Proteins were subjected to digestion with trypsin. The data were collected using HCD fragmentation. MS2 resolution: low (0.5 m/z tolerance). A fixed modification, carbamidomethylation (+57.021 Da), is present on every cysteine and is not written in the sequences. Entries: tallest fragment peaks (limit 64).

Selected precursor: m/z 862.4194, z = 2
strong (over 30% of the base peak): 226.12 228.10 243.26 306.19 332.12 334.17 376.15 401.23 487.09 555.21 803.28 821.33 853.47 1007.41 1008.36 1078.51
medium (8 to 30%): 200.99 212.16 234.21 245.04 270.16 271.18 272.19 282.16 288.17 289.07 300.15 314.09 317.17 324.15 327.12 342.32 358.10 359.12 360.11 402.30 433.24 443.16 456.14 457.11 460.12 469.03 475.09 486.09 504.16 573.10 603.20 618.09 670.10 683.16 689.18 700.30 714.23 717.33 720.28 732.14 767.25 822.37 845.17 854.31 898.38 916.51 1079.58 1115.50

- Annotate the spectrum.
  226.12 [b2-NH3], 243.26 [b2], 270.16 [y2-H2O], 271.18 [y2-NH3], 282.16 [b3-H2O], 288.17 [y2], 300.15 [b3], 401.23 [y3], 402.30 [y3 iso1], 443.16 [b4-NH3], 460.12 [b4], 573.10 [y5], 618.09 [a5], 689.18 [a6], 700.30 [b6-NH3], 717.33 [b6], 720.28 [y6], 821.33 [y7], 822.37 [y7 iso1], 853.47 [parent-H2O++], 1007.41 [y9], 1008.36 [y9 iso1], 1078.51 [y10], 1079.58 [y10 iso1]

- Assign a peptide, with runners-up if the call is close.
  1. KNGCWAGETFGDLLR 0.98